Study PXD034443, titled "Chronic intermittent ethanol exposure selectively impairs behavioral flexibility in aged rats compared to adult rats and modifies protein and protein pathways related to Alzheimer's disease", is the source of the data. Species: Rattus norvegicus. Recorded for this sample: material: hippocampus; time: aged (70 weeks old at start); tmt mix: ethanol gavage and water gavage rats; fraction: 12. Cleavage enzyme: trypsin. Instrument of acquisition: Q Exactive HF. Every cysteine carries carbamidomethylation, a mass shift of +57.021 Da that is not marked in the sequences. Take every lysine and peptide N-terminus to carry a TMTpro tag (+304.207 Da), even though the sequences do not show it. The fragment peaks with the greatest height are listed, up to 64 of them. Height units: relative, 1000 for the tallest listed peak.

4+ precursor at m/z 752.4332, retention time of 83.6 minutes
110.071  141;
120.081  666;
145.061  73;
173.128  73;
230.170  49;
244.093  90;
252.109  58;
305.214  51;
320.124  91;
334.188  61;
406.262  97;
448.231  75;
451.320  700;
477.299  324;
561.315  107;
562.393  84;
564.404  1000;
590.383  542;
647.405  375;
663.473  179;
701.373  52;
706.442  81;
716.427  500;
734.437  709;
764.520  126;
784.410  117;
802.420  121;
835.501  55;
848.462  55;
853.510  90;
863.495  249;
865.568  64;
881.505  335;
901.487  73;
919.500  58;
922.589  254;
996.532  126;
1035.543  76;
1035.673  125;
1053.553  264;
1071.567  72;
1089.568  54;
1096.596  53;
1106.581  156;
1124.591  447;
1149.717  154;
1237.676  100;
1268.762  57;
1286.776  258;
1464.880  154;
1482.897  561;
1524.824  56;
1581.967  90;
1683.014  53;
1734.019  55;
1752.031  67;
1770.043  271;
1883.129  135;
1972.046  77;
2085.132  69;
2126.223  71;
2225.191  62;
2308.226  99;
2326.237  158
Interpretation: TAIGSFN[+0.9840]GALSTVPVHNLGTTVIK (99%)
Mods: deamidation on N7
Elemental formula: C123[13C]14H226N30[15N]4O40
Calculated monoisotopic mass: 3005.7047 Da
Backbone bonds with an ion: 22 of 23
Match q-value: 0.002
Precursor neutral mass: 3005.704 Da
Residues the ladder does not order: P14-V15
What each peak is: {"110.071": "imm(H)", "120.081": "imm(F)", "145.061": "int. GS", "244.093": "int. N[+0.9840]GA", "252.109": "int. HN", "305.214": "tag ion", "320.124": "int. FN[+0.9840]G", "334.188": "int. PVH", "406.262": "b1", "448.231": "int. PVHN", "451.320": "y1", "477.299": "b2", "561.315": "int. PVHNL", "562.393": "a3", "564.404": "y2", "590.383": "b3", "647.405": "b4", "663.473": "y3", "706.442": "a5", "716.427": "b5-18", "734.437": "b5", "764.520": "y4", "853.510": "a6", "863.495": "b6-18", "865.568": "y5", "881.505": "b6", "922.589": "y6", "996.532": "b7", "1035.543": "b8-18", "1035.673": "y7", "1053.553": "b8", "1096.596": "a9", "1106.581": "b9-18", "1124.591": "b9", "1149.717": "y8", "1237.676": "b10", "1268.762": "y9-18", "1286.776": "y9", "1464.880": "y11-18", "1482.897": "y11", "1524.824": "b13", "1581.967": "y12", "1683.014": "y13", "1752.031": "y14-18", "1770.043": "y14", "1883.129": "y15", "1972.046": "b17", "2085.132": "b18", "2126.223": "y18", "2225.191": "b20-18", "2326.237": "b21-18"}